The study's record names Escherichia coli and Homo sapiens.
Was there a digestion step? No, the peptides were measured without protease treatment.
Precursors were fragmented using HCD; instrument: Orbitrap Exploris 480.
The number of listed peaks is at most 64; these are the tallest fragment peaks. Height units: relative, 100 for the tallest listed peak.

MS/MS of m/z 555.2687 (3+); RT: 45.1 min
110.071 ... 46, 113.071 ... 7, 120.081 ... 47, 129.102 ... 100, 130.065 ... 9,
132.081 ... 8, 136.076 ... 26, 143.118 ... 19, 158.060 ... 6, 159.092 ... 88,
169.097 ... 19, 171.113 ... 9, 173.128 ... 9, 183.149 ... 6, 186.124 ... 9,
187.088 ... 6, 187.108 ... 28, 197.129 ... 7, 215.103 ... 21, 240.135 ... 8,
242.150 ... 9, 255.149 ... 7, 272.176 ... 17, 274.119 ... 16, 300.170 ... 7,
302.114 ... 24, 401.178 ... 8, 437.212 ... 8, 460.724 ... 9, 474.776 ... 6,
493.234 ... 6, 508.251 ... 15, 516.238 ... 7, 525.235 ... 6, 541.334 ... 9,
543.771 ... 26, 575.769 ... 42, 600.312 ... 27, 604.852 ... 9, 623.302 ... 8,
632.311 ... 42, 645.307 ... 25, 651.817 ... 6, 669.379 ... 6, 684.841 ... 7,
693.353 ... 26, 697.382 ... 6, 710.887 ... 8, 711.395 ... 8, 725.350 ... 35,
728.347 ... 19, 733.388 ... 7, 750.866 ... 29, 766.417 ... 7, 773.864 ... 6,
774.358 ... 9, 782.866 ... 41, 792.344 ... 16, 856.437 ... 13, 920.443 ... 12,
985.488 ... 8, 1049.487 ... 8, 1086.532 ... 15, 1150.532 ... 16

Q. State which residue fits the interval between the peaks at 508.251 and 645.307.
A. They sit 137.056 apart, and that matches histidine (H) (residue mass 137.059).

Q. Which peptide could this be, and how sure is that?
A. VDWLTEKM[Oxidation]HARDF
Confidence: 99%

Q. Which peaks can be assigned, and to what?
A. 110.071 (immonium H), 120.081 (immonium F), 159.092 (immonium W), 187.108 (a2), 215.103 (b2), 272.176 (int WL-CO), 274.119 (int DW-CO), 300.170 (int WL), 302.114 (int DW), 401.178 (b3), 437.212 (y3), 460.724 (y7(2+)), 508.251 (y4), 516.238 (y8-H2O(2+)), 525.235 (y8(2+)), 543.771 (y9-CH4SO(2+)), 575.769 (y9(2+)), 600.312 (y10-CH4SO(2+)), 623.302 (y10-H2O(2+)), 632.311 (y10(2+)), 645.307 (y5), 693.353 (y11-CH4SO(2+)), 725.350 (y11(2+)), 728.347 (y6-CH4SO), 750.866 (y12-CH4SO(2+)), 773.864 (y12-H2O(2+)), 774.358 (y12-NH3(2+)), 782.866 (y12(2+)), 792.344 (y6), 856.437 (y7-CH4SO), 920.443 (y7), 985.488 (y8-CH4SO), 1049.487 (y8), 1086.532 (y9-CH4SO), 1150.532 (y9)